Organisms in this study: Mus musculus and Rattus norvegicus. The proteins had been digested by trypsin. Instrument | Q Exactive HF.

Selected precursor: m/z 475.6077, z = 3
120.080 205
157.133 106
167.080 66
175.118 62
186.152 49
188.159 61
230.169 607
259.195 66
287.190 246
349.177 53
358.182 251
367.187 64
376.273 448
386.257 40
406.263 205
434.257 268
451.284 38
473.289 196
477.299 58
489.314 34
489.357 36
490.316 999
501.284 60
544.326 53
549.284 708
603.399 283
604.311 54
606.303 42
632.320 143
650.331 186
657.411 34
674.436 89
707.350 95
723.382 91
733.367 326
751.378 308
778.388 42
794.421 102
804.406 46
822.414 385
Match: (+229.16)-GFDTTAINK(+229.16)
Reliability: confident
Competing matches: none
PTMs: a TMT 6/10/11-plex tag on the N-terminus and a TMT 6/10/11-plex tag on K9
Chemical formula: C58[13C]8H107N13[15N]2O19
Calculated mass: 1423.8077 Da
Explained intensity: 82%
Backbone bonds with an ion: 8 of 8
Precursor neutral mass: 1423.801 Da
Explained peaks: y1 at 376.273, y2 at 490.316, y3 at 603.399, y4 at 674.436, b1 at 287.190, b2 at 434.257, b3 at 549.284, b4 at 650.331, b5 at 751.378, b6 at 822.414, y2-NH3 at 473.289, y4-NH3 at 657.411, b4-H2O at 632.320, b5-H2O at 733.367, b6-H2O at 804.406, a1 at 259.195, a2 at 406.263, a5 at 723.382, a6 at 794.421, F immonium at 120.080, cleaved tag at 230.169